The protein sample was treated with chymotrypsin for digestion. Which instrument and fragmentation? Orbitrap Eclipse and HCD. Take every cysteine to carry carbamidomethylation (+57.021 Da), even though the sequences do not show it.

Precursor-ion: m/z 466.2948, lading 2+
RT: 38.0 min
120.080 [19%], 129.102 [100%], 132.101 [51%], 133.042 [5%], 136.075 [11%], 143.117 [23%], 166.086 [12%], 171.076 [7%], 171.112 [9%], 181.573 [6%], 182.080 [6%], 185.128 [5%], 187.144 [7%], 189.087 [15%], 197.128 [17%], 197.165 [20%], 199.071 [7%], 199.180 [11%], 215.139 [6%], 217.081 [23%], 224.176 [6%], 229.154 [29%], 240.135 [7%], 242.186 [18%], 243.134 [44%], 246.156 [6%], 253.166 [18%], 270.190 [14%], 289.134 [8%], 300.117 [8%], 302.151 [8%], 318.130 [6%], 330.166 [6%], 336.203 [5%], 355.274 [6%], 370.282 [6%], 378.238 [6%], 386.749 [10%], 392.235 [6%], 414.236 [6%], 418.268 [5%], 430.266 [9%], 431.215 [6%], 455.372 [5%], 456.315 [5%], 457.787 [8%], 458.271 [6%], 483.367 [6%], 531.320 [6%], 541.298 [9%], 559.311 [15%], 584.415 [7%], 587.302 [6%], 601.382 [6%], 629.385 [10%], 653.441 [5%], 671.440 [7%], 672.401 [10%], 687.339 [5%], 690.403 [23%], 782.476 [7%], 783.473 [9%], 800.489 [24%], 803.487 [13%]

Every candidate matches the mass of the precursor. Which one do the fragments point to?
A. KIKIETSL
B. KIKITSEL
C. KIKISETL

B: KIKITSEL.

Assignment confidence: 0.99
Explained peaks: y1 132.101; y2-H2O 243.134; b7 800.489; y6 690.403; b2 242.186; y7 803.487; y6-H2O 672.401; KITS internal 430.266; prec-NH3^2 457.787; TSE-H2O internal 300.117; b5 584.415; b7-H2O 782.476; b6 671.440; b4 483.367; b2-H2O 224.176; b7-NH3^2 392.235; y4-H2O 431.215; b3 370.282; y3-H2O 330.166; TSE internal 318.130; IKIT internal 456.315; a4 455.372; b6-H2O 653.441